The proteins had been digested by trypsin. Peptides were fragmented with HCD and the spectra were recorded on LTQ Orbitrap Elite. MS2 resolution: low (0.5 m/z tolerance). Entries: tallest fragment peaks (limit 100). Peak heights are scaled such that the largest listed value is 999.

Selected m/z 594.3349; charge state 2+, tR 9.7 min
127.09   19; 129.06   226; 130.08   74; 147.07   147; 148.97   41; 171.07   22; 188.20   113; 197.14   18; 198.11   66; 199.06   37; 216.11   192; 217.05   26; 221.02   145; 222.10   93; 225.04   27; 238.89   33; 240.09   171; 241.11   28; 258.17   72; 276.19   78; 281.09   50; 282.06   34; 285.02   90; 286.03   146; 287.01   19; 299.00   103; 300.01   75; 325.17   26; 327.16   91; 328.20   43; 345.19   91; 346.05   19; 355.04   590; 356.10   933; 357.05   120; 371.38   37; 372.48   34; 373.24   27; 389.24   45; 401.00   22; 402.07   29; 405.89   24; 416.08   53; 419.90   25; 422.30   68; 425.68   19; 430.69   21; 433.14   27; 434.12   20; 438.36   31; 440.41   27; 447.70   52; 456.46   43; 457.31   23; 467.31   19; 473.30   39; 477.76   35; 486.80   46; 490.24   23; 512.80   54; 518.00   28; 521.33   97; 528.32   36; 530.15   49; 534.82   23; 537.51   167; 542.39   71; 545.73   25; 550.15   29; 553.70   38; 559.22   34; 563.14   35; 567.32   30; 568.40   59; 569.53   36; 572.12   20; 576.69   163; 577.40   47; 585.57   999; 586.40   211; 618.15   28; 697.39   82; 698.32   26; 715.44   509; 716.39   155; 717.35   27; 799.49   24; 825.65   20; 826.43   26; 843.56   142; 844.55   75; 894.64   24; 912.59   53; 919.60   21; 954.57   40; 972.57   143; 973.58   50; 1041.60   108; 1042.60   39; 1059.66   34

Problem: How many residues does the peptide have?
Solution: The peptide is 10 residues long.

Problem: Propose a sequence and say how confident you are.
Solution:
#1 NTEKPTKLEK | 99%

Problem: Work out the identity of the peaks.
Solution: 129.06 -> y(1)-H2O | 147.07 -> y(1) | 188.20 -> a(2) | 198.11 -> b(2)-H2O | 216.11 -> b(2) | 258.17 -> y(2)-H2O | 276.19 -> y(2) | 327.16 -> b(3)-H2O | 345.19 -> b(3) | 389.24 -> y(3) | 473.30 -> b(4) | 521.33 -> b(9) 2+ | 537.51 -> y(9) 2+ | 585.57 -> parent-H2O 2+ | 697.39 -> y(6)-H2O | 715.44 -> y(6) | 716.39 -> y(6) iso1 | 799.49 -> b(7) | 843.56 -> y(7) | 844.55 -> y(7) iso1 | 912.59 -> b(8) | 954.57 -> y(8)-H2O | 972.57 -> y(8) | 973.58 -> y(8) iso1 | 1041.60 -> b(9) | 1042.60 -> b(9) iso1

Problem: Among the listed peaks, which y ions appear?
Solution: y1, y2, y3, y6, y7, y8 and y9.